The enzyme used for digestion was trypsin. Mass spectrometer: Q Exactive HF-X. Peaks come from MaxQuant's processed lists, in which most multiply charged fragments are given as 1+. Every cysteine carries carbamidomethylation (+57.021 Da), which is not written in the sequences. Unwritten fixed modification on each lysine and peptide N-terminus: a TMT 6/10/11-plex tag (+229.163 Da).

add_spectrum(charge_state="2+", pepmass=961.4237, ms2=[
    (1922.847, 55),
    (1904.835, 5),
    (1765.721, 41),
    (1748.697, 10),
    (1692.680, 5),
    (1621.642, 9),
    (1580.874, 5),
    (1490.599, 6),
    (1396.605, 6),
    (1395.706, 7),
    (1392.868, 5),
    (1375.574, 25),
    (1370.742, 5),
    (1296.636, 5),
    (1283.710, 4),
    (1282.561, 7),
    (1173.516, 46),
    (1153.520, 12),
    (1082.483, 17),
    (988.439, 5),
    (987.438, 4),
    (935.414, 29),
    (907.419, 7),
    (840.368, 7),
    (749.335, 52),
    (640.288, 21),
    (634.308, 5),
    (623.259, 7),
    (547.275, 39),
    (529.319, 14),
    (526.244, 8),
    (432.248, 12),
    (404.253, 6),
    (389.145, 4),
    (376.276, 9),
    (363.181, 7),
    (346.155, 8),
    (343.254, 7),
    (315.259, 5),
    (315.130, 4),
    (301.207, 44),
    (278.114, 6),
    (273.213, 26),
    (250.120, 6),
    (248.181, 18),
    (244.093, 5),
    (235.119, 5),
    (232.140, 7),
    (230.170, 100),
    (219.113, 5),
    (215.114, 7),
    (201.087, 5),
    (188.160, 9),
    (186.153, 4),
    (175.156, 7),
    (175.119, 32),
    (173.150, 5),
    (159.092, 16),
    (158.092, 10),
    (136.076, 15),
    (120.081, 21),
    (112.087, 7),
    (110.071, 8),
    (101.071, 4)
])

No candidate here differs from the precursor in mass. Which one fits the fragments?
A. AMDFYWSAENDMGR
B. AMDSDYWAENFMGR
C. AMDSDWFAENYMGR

AMDSDWFAENYMGR, labeled C. Compare the matched b and y ions: 9 for A, 12 for B and 21 for C.

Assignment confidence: 99%
Fragment annotation:
mz,ion
112.087,R-NH3 immonium
120.081,F immonium
136.076,Y immonium
158.092,y1-NH3
159.092,W immonium
175.119,y1
201.087,int. AE
215.114,y2-NH3
219.113,int. FA
230.170,intact tag
232.140,y2
244.093,int. EN
250.120,int. NY-CO
273.213,a1
278.114,int. NY
301.207,b1
315.130,int. AEN
346.155,y3-NH3
363.181,y3
389.145,int. SDW
404.253,a2
432.248,b2
526.244,y4
547.275,b3
623.259,y5-NH3
634.308,b4
640.288,y5
749.335,b5
840.368,y7
907.419,a6
935.414,b6
987.438,y8
988.439,y8 13C
1082.483,b7
1153.520,b8
1173.516,y9
1282.561,b9
1375.574,y11
1396.605,b10
1490.599,y12
1621.642,y13